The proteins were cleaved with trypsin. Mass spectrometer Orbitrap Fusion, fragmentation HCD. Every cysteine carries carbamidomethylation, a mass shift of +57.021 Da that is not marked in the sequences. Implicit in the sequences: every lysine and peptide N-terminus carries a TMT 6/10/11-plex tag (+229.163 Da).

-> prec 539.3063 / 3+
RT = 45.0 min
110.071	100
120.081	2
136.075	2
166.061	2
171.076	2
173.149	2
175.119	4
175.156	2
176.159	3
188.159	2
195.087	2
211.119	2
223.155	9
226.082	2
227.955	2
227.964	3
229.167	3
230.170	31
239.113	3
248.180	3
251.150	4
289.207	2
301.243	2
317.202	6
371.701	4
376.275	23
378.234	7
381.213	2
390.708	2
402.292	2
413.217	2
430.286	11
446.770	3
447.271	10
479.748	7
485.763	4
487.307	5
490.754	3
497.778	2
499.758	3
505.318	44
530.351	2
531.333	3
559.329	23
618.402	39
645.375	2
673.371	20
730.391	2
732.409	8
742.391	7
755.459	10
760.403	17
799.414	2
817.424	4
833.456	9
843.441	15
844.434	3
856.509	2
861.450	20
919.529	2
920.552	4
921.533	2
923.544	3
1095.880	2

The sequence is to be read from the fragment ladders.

Neutral mass 1614.897 Da (precursor m/z 539.3063, 3+).

Series: y; read from: C-terminus; start: water plus a proton (19.018):
y1 376.275: +357.257 = K(+229.16)
y2 505.318: +129.043 = E
y3 618.402: +113.084 = L/I
y4 755.459: +137.057 = H
y5 856.509: +101.050 = T
Final y -> MH+: 759.40 = a gap, left open

Reading from the N-terminal end, the b series starts at a proton (1.007):
b1 317.202: +316.195 = S with the terminal +229.16
b2 430.286: +113.084 = L/I
b3 559.329: +129.043 = E
b4 673.371: +114.042 = N
b5 760.403: +87.032 = S
b6 861.450: +101.047 = T

The peptide comes out as SLENSTHIEK, calculated mass 1614.898 Da. The mass differences alone cannot distinguish L from I.

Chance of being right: 99%
Annotation:
m/z 110.07: imm. H
m/z 211.12: internal TH-28
m/z 223.16: internal HI-28
m/z 230.17: intact tag
m/z 239.11: internal TH
m/z 251.15: internal HI
m/z 289.21: a1
m/z 317.20: b1
m/z 376.28: y1
m/z 378.23: y4^2
m/z 402.29: a2
m/z 430.29: b2
m/z 487.31: y2-18
m/z 490.75: b7-18^2
m/z 499.76: b7^2
m/z 505.32: y2
m/z 531.33: a3
m/z 559.33: b3
m/z 618.40: y3
m/z 645.38: a4
m/z 673.37: b4
m/z 732.41: a5
m/z 742.39: b5-18
m/z 755.46: y4
m/z 760.40: b5
m/z 833.46: a6
m/z 843.44: b6-18
m/z 856.51: y5
m/z 861.45: b6